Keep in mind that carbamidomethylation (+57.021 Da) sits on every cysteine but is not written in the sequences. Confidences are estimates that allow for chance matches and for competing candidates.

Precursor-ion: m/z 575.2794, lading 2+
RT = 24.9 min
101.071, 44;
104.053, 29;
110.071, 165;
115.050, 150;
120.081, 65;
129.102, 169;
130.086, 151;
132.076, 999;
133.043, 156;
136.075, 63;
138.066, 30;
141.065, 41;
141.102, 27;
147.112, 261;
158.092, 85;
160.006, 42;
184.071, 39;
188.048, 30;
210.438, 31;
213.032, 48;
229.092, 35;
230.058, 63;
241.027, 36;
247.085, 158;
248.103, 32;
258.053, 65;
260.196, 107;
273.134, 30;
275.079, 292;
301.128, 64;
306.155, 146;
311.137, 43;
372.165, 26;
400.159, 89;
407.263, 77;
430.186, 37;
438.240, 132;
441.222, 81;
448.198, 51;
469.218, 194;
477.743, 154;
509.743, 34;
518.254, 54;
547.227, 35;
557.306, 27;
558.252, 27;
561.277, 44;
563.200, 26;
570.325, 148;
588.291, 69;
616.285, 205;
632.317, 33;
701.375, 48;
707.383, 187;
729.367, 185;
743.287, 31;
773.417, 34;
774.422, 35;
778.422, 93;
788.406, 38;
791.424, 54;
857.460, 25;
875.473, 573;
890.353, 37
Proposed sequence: NCPAHYFLK
How sure: 0.99
Chemical formula: C53H76N14O13S
Precursor error: +0.5 ppm
Matched intensity: 61%
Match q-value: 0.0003
Source protein: Vitelline membrane outer layer protein 1 homolog (LOC116292777, A0A6P8HLZ2)
Location: 64-72
Measured neutral mass: 1148.544 Da
Stretches of unproven order: none
Identified fragments:
- H immonium, 110.071
- F immonium, 120.081
- y1-18, 129.102
- y1-17, 130.086
- C(cam) immonium, 133.043
- Y immonium, 136.075
- y1, 147.112
- a2, 247.085
- b2-17, 258.053
- y2, 260.196
- int(HY-28), 273.134
- b2, 275.079
- int(HY), 301.128
- int(PAH), 306.155
- int(YF), 311.137
- int(AHY), 372.165
- y3, 407.263
- y7^2, 438.240
- int(HYF), 448.198
- int(PAHY), 469.218
- y8-17^2, 509.743
- y8^2, 518.254
- int(HYFL), 561.277
- b5-17, 563.200
- y4, 570.325
- int(PAHYF), 616.285
- y5, 707.383
- int(PAHYFL), 729.367
- b6, 743.287
- y6, 778.422
- y7, 875.473
- b7, 890.353

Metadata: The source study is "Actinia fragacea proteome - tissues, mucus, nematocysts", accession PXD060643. Taxon: Actinia fragacea. Proteins were cut into peptides with trypsin. Data acquired on Q Exactive HF.